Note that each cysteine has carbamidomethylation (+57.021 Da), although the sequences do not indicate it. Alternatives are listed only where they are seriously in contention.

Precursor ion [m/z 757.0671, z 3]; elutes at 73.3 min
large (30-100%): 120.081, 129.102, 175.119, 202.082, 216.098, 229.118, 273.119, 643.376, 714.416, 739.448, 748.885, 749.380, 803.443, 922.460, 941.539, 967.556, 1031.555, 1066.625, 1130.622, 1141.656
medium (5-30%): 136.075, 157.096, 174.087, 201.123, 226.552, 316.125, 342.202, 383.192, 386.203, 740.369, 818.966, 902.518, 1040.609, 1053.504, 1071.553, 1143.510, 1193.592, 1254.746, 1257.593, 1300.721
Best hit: NSNVSMPDGLITVNLAPGDVKK
Est. probability: 90%
Other contenders: n/a
Mods: none
Chemical formula: C97H165N27O33S
Monoisotopic mass: 2268.1784 Da
Error: +0.5 ppm
Explained intensity: 29%
Cleavages seen: 9 of 21
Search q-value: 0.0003
Source protein: Mg chelatase-related protein (Ferpe_0865, H9UBT6)
Organism: Fervidobacterium pennivorans
Neutral mass: 2268.179 Da
Fragment annotation: b(2) 202.082, y(6) 643.376, y(1)-H2O 129.102, y(11) 1141.656, y(9) 941.539, y(7) 714.416, y(16)^2 818.966, b(3) 316.125, internal-PDGL 383.192, y(12) 1254.746, y(10) 1040.609, a(2) 174.087

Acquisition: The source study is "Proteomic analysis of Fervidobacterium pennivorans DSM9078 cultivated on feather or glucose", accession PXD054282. Origin (species): Fervidobacterium pennivorans DSM 9078. Experimental condition: strain: DSM 9078; genome: CP003260. Proteolysis was carried out with trypsin. Spectra were acquired on Orbitrap Exploris 480.